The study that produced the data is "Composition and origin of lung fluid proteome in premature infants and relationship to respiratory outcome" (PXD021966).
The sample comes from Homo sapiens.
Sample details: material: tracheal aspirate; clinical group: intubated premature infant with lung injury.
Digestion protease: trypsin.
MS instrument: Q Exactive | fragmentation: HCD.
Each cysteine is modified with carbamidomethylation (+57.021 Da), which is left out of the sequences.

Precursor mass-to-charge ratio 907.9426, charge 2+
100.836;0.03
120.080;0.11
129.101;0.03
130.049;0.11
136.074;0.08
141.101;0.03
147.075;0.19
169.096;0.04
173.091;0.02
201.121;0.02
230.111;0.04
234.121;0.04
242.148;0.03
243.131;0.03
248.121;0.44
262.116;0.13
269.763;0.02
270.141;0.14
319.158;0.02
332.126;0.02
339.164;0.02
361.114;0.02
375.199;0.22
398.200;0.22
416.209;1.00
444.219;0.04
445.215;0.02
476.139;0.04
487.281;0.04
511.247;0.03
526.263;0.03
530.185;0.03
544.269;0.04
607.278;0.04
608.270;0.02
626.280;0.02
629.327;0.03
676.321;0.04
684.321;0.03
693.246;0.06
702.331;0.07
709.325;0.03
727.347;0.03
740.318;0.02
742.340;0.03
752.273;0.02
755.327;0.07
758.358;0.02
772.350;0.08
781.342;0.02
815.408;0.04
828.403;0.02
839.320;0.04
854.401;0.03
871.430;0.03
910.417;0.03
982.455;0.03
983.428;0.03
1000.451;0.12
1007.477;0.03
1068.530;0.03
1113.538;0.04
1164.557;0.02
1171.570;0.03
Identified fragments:
F immonium 120.080
y1-NH3 130.049
Y immonium 136.074
internal-PA-CO 141.101
y1 147.075
internal-PA 169.096
internal-AT 173.091
internal-LS 201.121
y2-H2O 230.111
a2 234.121
internal-EL 243.131
y2 248.121
b2 262.116
internal-PAT 270.141
y3 319.158
b3 375.199
y4-H2O 398.200
y4 416.209
b4-H2O 444.219
internal-FLSY 511.247
y5 544.269
b5-H2O 607.278
b5-NH3 608.270
y7-H2O 684.321
y7 702.331
b6-NH3 755.327
b7-NH3 854.401
b7 871.430
b8-H2O 982.455
Peptide: NFLSYFVELGTQPATQ - 99%
Modified residues: none; Theoretical neutral mass: 1813.8887 Da; Intensity explained: 74%; Bonds covered: 9 of 15; Taxon: Homo sapiens; Cleavage: one end was not made by the enzyme; Residues the ladder does not order: N1-F2, S4-V7, E8-L9, G10-T11